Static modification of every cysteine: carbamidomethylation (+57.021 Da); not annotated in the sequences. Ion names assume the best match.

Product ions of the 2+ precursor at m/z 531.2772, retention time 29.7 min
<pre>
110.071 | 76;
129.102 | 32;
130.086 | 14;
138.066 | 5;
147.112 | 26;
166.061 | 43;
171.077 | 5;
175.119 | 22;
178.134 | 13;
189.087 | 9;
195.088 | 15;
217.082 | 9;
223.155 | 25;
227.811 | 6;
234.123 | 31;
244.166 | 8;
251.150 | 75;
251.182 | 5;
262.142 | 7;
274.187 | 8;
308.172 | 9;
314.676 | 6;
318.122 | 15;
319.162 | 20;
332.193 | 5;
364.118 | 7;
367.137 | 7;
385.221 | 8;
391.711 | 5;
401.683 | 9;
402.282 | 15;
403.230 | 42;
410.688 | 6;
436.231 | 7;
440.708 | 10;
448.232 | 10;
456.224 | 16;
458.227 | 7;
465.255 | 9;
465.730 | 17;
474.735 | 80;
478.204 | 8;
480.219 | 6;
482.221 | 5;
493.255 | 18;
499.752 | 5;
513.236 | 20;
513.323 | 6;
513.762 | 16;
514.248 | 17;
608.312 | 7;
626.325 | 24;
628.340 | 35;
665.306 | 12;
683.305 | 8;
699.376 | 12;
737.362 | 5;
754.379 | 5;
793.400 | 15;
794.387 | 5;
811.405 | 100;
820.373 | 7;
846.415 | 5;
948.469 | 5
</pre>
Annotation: 110.071 -> H immonium; 129.102 -> y1-H2O+; 130.086 -> y1-NH3+; 147.112 -> y1+; 195.088 -> internal-HG; 223.155 -> a2+; 251.150 -> b2+; 262.142 -> y2+; 308.172 -> b3+; 319.162 -> y3+; 367.137 -> internal-GHGD; 391.711 -> b8-H2O++; 436.231 -> b4+; 456.224 -> y4+; 458.227 -> b9++; 465.730 -> y9-H2O++; 474.735 -> y9++; 513.236 -> y5+; 608.312 -> y6-H2O+; 626.325 -> y6+; 737.362 -> y7-NH3+; 754.379 -> y7+; 793.400 -> y8-H2O+; 794.387 -> y8-NH3+; 811.405 -> y8+; 948.469 -> y9+
Possible peptides: {"LHGQLGHGDK": "99%"}
Modifications: none | Elemental formula: C45H72N16O14 | Bonds covered: 9 of 9 | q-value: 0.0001 | From protein: Serine/threonine-protein kinase Nek9 (Nek9, Q8K1R7) | Position in protein: 402-411 | Protein's organism: Mus musculus | Neutral mass: 1060.540 Da | Stretches of unproven order: none

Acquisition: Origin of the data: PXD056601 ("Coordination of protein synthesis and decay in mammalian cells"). The specimen is from Mus musculus. Cleaved with trypsin. Run on Orbitrap Exploris 480, fragmented with HCD.